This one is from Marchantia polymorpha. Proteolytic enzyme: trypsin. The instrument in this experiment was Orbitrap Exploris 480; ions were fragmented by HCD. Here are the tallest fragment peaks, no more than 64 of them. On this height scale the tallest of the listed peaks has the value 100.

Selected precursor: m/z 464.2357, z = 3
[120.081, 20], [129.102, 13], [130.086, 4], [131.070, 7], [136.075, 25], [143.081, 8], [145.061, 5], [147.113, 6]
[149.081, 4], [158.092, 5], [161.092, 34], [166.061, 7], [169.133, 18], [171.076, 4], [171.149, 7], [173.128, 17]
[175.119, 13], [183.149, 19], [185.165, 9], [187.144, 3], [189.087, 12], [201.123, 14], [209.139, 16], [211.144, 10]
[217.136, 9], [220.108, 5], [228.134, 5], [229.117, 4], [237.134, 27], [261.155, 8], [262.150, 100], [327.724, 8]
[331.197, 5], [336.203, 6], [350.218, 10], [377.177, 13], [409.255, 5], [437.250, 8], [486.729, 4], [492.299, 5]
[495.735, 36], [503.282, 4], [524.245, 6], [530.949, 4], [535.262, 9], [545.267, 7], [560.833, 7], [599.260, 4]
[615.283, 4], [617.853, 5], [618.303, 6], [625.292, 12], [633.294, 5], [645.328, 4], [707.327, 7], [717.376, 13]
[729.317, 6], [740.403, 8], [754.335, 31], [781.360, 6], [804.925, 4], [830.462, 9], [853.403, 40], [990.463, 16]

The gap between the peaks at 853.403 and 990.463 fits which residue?
The two peaks differ by 137.060; this matches histidine (H), residue mass 137.059.

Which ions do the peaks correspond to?
262.150 = y2; 853.403 = y7; 495.735 = y8^2; 161.092 = a2; 754.335 = y6; 237.134 = int(VH); 120.081 = imm. F; 173.128 = int(SI-CO); 990.463 = y8; 209.139 = int(VH-CO); 201.123 = int(SI); 175.119 = y1; 377.177 = y3; 625.292 = y5; 189.087 = b2; 350.218 = int(IVH); 437.250 = int(SIVH); 545.267 = y9^2; 524.245 = y4; 336.203 = int(VHV); 158.092 = y1-NH3; 229.117 = int(VE); 171.076 = b2-H2O; 645.328 = y11^2; 486.729 = y8-H2O^2

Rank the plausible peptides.
TSIVHVETFN[Deamidated]SR
Match confidence: 99%
Other possibilities: none

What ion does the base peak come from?
The identity of the m/z 262.150 peak is y2: the last 2 residues (SR), charge 1+.

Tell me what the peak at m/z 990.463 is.
The ion observed at m/z 990.463 is y8. It represents the last 8 residues (HVETFNSR), charge 1+.

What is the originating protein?
Calcium-transporting ATPase (AXG93_4492s1310, A0A176W5D5), residues 565 to 576.

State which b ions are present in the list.
b2.